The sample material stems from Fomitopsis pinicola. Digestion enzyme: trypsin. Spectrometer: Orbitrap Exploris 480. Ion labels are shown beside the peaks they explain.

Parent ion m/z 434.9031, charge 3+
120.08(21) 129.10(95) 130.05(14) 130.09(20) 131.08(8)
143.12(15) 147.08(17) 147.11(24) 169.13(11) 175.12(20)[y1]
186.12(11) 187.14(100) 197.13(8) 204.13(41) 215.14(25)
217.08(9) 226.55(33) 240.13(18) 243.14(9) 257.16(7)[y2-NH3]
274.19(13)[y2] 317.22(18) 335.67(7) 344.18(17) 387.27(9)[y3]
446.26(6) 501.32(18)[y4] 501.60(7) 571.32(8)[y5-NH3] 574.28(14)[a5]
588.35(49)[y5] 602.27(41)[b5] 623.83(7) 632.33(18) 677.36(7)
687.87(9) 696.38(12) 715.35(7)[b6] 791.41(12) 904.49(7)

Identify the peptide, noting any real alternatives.
AMRNELSNLVR
Match confidence: 0.99
Lower-ranked matches: none

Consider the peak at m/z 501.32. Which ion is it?
m/z 501.32 is labelled y4, which refers to the last 4 residues (NLVR), charge 1+.